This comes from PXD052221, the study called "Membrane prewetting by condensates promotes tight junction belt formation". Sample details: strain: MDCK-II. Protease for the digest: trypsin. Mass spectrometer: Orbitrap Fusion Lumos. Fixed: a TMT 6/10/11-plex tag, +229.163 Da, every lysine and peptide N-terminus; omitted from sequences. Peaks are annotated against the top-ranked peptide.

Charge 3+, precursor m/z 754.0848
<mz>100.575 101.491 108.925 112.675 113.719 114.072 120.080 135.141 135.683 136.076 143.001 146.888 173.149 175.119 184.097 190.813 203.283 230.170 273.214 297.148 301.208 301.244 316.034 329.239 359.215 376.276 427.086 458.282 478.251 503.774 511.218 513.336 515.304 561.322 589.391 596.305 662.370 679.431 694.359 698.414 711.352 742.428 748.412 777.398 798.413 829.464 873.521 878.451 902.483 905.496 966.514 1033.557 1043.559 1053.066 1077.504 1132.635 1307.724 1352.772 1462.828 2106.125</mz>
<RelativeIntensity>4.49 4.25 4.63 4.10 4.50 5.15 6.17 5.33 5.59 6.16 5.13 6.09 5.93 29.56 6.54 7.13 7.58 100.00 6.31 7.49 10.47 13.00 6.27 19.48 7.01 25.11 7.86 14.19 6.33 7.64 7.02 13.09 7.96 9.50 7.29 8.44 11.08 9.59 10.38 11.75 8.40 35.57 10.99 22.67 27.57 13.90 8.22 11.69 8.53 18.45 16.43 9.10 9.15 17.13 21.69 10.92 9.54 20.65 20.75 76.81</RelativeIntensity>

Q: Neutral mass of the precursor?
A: Using (m/z − 1.00728) × 3, the mass is 2259.233 Da.

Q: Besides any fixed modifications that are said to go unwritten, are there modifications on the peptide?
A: Modifications to report: none.

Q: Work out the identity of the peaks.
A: y1 +R = 175.119 | y6 = 798.413 | y10(2+) = 742.428 | y14(2+) = 966.514 | b1 +V = 329.239 | b2 +E = 458.282 | b3 +G = 515.304 | b4 +F = 662.370 | b5 +D = 777.398 | b6 +T = 878.451 | b9 +VQK = 1462.828 | b12(2+) +PSY = 905.496 | b14(2+) +YI = 1043.559 | a1 = 301.244 | precursor-NH3(3+) = 748.412 | PSYY internal = 511.218 | imm. F = 120.080 | imm. Y = 136.076 | intact tag = 230.170

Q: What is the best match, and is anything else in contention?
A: VEGFDTVQKPSYYIR (prob. 99%)

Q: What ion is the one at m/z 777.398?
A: m/z 777.398 is b5: the first 5 residues (VEGFD), charge 1+.

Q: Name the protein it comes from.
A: Perilipin (PLIN2, A0A8C0MGR0), residues 205 to 219.